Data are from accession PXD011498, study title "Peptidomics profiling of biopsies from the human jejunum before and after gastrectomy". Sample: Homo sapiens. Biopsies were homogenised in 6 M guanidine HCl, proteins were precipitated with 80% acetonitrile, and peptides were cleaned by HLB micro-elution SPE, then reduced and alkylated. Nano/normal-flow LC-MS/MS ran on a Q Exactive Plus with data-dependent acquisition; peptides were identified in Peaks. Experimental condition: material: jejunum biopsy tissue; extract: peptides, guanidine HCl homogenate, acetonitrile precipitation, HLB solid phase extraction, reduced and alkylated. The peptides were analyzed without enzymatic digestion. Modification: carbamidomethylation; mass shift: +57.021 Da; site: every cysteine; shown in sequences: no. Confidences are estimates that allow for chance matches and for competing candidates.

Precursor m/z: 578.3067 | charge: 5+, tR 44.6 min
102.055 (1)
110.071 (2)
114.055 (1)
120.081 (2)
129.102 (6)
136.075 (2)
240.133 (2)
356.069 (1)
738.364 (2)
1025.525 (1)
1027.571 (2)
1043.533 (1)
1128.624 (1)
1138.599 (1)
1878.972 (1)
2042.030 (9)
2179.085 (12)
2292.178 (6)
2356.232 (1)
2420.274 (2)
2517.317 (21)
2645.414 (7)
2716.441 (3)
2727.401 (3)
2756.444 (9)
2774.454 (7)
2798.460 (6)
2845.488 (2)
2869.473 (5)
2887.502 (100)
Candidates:
* (+42.01)-AEKPKLHYFNARGRMESTRWLLAA | good
Theoretical neutral mass: 2886.5075 Da
Precursor error: -3.6 ppm
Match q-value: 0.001
Protein: Glutathione S-transferase A1 (GSTA1, P08263)
Taxon: Homo sapiens
Order not shown by the fragments: F9-L22
Fragment annotation: 1878.97 (y16) | 2042.03 (y17 +Y) | 2179.09 (y18 +H) | 2292.18 (y19 +L) | 2420.27 (y20 +K) | 2517.32 (y21 +P) | 2645.41 (y22 +K) | 2774.45 (y23 +E) | 114.06 (b1 +(+42.01)-A) | 2727.40 (b22) | 2798.46 (b23 +A) | 2756.44 (y23-H2O) | 1138.60 (b9-H2O) | 2887.50 (p) | 102.06 (immonium E) | 110.07 (immonium H) | 120.08 (immonium F) | 136.08 (immonium Y)